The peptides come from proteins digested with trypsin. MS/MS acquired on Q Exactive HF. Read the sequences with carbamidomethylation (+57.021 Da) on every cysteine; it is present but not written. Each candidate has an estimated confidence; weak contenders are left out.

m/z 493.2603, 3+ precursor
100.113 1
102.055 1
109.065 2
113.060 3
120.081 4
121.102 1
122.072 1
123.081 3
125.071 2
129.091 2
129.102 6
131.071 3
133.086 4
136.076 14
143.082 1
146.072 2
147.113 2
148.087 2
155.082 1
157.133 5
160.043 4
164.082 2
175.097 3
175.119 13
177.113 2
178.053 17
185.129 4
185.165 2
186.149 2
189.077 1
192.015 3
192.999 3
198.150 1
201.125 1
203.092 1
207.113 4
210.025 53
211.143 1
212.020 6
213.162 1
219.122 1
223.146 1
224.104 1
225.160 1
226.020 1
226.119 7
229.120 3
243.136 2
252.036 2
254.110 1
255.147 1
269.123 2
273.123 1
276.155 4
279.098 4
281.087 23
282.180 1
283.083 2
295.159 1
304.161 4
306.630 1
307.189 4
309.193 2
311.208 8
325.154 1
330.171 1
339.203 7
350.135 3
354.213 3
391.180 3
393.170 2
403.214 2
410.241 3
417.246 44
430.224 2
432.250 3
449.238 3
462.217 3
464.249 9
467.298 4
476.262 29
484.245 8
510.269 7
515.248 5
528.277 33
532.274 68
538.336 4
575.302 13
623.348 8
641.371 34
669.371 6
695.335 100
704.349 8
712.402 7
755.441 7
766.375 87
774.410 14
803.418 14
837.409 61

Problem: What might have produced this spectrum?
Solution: SSKPAGIAAYDLER
Probability correct: 0.99

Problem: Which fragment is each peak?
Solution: y5 at 695.335, y6 at 766.375, y4 at 532.274, y7 at 837.409, y3 at 417.246, b7 at 641.371, b6 at 528.277, imm Y at 136.076, y1 at 175.119, y13+++ at 464.249, b7-H2O at 623.348, int PAGI at 339.203, b8 at 712.402, b6-H2O at 510.269, int PAG at 226.119, int IA-CO at 157.133, y4-NH3 at 515.248, int IA at 185.129, y2 at 304.161, int YD at 279.098, int KPAG at 354.213, int AYD at 350.135, int DL at 229.120, int PAGIA at 410.241, int LE at 243.136, b3-H2O++ at 143.082, int DL-CO at 201.125, imm E at 102.055